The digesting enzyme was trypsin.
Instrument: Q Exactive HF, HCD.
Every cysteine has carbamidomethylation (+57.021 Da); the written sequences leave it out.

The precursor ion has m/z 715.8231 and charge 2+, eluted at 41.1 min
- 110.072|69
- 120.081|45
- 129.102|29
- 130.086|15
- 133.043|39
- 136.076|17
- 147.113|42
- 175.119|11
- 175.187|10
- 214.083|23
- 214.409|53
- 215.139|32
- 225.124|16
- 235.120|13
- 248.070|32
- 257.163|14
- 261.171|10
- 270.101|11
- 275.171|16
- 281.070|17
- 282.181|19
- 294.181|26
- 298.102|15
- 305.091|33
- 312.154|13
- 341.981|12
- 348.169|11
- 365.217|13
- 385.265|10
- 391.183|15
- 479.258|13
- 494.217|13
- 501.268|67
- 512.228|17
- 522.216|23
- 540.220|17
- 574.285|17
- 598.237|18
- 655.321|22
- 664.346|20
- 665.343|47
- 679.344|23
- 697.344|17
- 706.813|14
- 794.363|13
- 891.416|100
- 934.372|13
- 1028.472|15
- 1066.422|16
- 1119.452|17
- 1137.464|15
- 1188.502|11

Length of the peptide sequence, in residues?
Length: 12 residues.

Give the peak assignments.
110.072 is Imm-H, 120.081 is Imm-F, 129.102 is y1-H2O, 130.086 is y1-NH3, 133.043 is Imm-C(cam), 147.113 is y1, 215.139 is a2, 225.124 is b2-H2O, 235.120 is HP internal, 294.181 is y2, 365.217 is y3, 479.258 is y4, 512.228 is a4, 522.216 is b4-H2O, 540.220 is b4, 679.344 is y6, 706.813 is precursor-H2O++, 794.363 is y7, 891.416 is y8, 934.372 is b8-H2O, 1028.472 is y9, 1066.422 is b9, 1119.452 is b10-H2O, 1137.464 is b10, 1188.502 is y10

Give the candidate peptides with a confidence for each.
ELCHPDAENAFK, probability 99%

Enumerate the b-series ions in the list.
b4, b9 and b10.

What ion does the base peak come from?
The identity of the m/z 891.416 peak is y8: the last 8 residues (PDAENAFK), charge 1+.

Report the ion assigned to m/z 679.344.
m/z 679.344 corresponds to y6, i.e. the last 6 residues (AENAFK), charge 1+.

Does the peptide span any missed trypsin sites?
None were missed.